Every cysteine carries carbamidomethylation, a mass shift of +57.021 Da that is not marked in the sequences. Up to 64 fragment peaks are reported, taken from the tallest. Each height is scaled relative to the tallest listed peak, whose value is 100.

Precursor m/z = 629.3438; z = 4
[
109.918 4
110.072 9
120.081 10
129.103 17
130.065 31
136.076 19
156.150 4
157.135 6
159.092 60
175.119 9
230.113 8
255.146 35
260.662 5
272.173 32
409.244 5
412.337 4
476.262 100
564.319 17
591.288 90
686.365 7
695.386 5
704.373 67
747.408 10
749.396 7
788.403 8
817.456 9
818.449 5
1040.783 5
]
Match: LALHELKNLTQYSWLLDGFPR
Match confidence: 90%
Modified residues: none; Theoretical neutral mass: 2513.3431 Da; Precursor error: +1.2 ppm; Backbone bonds with an ion: 7 of 20; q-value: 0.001; Protein's organism: Homo sapiens; Neutral mass: 2513.346 Da
Explained peaks: 175.119 is y1+ | 272.173 is y2+ | 476.262 is y4+ | 591.288 is y5+ | 704.373 is y6+ | 817.456 is y7+ | 564.319 is b5+ | 255.146 is y2-NH3+ | 686.365 is y6-H2O+ | 747.408 is b13-H2O++ | 157.135 is a2+ | 230.113 is internal TQ | 110.072 is imm H | 120.081 is imm F | 136.076 is imm Y | 159.092 is imm W

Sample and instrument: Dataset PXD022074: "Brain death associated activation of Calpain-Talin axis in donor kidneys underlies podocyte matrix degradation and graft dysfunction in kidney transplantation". Sampled organism(s): Homo sapiens. Experimental condition: run type: fraction series; material: kidney cortex biopsy, pooled; fraction: gel slice 19. Proteins were proteolysed with trypsin. Spectra were acquired on Q Exactive HF.